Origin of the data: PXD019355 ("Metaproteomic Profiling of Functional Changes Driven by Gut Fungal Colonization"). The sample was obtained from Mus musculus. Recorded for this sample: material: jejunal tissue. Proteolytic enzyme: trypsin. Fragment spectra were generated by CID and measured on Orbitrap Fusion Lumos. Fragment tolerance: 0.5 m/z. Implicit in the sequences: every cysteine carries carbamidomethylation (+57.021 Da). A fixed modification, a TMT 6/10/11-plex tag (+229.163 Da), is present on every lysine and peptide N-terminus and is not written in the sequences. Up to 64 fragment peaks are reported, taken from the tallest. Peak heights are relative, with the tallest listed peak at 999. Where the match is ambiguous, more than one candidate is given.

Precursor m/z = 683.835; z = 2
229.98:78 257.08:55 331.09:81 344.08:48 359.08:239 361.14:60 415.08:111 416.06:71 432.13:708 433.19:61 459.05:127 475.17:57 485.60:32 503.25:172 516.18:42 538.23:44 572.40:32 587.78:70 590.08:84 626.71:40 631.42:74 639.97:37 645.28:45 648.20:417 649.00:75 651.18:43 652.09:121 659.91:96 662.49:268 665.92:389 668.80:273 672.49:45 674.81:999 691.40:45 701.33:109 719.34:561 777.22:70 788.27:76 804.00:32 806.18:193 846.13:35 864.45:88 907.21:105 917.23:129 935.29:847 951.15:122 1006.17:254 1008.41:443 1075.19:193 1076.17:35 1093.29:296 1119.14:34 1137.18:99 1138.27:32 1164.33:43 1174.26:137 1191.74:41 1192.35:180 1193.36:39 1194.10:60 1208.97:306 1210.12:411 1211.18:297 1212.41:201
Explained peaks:
- 361.14: y(3)
- 432.13: y(4)
- 648.20: y(6)
- 777.22: y(7)
- 864.45: y(8)
- 951.15: y(9)
- 1008.41: y(10)
- 359.08: b(1)
- 503.25: b(3)
- 590.08: b(4)
- 719.34: b(5)
- 806.18: b(6)
- 935.29: b(7)
- 1006.17: b(8)
- 1093.29: b(9)
- 1192.35: b(10)
- 257.08: y(2)-NH3
- 344.08: y(3)-NH3
- 415.08: y(4)-NH3
- 846.13: y(8)-H2O
- 701.33: b(5)-H2O
- 788.27: b(6)-H2O
- 917.23: b(7)-H2O
- 331.09: a(1)
- 475.17: a(3)
- 907.21: a(7)
- 674.81: prec-H2O++
- 433.19: y(4) iso1
- 1193.36: b(10) iso1
Ranked matches: {"EGSSESEASVR": "almost certain"}
Molecular formula: C51[13C]4H92N15[15N]O24
Calculated mass: 1365.6575 Da
Intensity explained: 63%
Species: Mus musculus
Neutral mass: 1365.655 Da
Order not shown by the fragments: none